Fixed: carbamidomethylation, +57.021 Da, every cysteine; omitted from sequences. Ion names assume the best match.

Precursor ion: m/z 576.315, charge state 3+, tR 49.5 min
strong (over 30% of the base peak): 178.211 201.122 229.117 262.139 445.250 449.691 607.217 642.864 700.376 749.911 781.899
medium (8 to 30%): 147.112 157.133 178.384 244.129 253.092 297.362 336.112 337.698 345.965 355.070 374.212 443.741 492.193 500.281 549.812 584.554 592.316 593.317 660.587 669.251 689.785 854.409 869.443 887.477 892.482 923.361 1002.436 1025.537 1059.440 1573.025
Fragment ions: 337.698 y5^2+, 443.741 y7^2+, 500.281 y8^2+, 549.812 y9^2+, 642.864 y11^2+, 700.376 y12^2+, 749.911 y13^2+, 229.117 b2, 869.443 y7-17, 201.122 a2
Candidate: DLVDSVVLPDTELRR
Estimated confidence: 0.99
Molecular formula: C74H127N21O26; Explained intensity: 34%; Backbone bonds with an ion: 7 of 14; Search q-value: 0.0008; Organism: Mycolicibacterium smegmatis; Observed mass: 1725.923 Da
Probably mixed in: ALLKQHPEVSSWADFFAAQR [z=4] - 374.212 y3, 445.250 y4, 592.316 y5, 854.409 y7

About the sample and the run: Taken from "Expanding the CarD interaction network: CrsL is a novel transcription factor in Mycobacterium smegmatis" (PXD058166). Origin (species): Mycolicibacterium smegmatis. Experimental condition: material: cells; genotype: CarD-FLAG; treatment: anhydrotetracycline induction; dose: 1 ng/mL anhydrotetracycline; time: stationary phase (24 h); medium: Middlebrook 7H9 with 0.2% glycerol and 0.05% Tween 80; extract: anti-FLAG immunoprecipitation eluate. The enzyme used for digestion was trypsin. Which instrument and fragmentation? Orbitrap Fusion Lumos and HCD.